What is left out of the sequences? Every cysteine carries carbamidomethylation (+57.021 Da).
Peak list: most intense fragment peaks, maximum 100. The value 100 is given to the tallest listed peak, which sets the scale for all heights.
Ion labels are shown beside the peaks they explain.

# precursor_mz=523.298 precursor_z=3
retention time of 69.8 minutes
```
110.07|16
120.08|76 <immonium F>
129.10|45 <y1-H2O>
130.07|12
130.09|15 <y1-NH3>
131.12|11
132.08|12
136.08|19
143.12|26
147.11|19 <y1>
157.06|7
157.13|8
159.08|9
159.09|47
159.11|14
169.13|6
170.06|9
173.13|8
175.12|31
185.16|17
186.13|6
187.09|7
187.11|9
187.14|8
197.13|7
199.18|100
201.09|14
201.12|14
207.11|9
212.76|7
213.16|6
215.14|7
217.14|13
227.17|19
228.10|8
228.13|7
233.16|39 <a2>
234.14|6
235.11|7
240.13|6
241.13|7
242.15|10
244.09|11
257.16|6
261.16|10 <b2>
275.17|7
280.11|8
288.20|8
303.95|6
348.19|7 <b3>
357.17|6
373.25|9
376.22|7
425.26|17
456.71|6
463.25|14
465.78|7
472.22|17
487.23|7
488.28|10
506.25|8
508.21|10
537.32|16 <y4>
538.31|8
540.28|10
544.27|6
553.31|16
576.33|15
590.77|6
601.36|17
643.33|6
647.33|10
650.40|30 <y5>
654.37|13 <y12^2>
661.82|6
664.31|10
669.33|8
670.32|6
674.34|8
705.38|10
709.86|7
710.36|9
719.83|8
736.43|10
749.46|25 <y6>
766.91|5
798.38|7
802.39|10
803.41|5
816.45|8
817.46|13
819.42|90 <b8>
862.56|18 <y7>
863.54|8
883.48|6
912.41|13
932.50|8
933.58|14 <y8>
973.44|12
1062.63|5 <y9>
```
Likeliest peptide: IFSSAEALVLSFRK
Confidence in the match: 99%
Other possibilities: none
Modified residues: none
Elemental formula: C73H118N18O20
Matched intensity: 30%
Bond coverage: 9 of 13
From protein: Ubiquitin-protein ligase E3A (Ube3a, O08759)
Residues: 151-164
Taxon: Mus musculus
Precursor neutral mass: 1566.872 Da

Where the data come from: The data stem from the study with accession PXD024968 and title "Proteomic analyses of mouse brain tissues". The analysed material came from Mus musculus. Peptides were produced with trypsin as the protease. Peptides were fragmented with HCD and the spectra were recorded on Q Exactive HF.